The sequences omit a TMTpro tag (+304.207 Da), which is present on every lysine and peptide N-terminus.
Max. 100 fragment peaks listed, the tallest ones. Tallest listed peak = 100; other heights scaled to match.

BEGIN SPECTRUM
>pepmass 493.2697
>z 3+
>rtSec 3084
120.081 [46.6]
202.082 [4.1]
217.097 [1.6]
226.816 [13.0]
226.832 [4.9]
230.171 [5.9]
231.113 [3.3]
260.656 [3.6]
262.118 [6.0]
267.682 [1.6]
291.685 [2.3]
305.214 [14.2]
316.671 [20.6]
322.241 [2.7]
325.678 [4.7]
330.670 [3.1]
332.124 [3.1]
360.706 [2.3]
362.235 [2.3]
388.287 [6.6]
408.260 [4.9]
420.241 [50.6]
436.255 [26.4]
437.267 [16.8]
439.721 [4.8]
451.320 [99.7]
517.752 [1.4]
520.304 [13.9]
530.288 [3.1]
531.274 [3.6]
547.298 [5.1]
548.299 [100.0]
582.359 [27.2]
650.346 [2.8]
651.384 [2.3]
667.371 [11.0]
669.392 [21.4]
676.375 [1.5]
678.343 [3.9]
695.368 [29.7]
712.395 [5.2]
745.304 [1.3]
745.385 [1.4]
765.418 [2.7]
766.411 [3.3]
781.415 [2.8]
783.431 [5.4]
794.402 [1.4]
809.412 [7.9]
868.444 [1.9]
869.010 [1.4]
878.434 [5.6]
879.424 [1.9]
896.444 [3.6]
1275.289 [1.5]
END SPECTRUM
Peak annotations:
451.320 y1
582.359 y2
291.685 y2^2+
669.392 y3
783.431 y4
420.241 b1
548.299 b2
695.368 b3
809.412 b4
896.444 b5
651.384 y3-H2O
765.418 y4-H2O
766.411 y4-NH3
530.288 b2-H2O
531.274 b2-NH3
678.343 b3-NH3
878.434 b5-H2O
879.424 b5-NH3
520.304 a2
667.371 a3
781.415 a4
868.444 a5
202.082 internal NS
262.118 internal FN
120.081 immonium F
305.214 cleaved tag
Assignment: DQFNSMK, secure, 99%
Chemical formula: C52[13C]14H106N12[15N]4O19S
Mass error: -1.3 ppm
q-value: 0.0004
Measured neutral mass: 1476.787 Da

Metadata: For digestion, trypsin was used. Instrument = Orbitrap Fusion Lumos.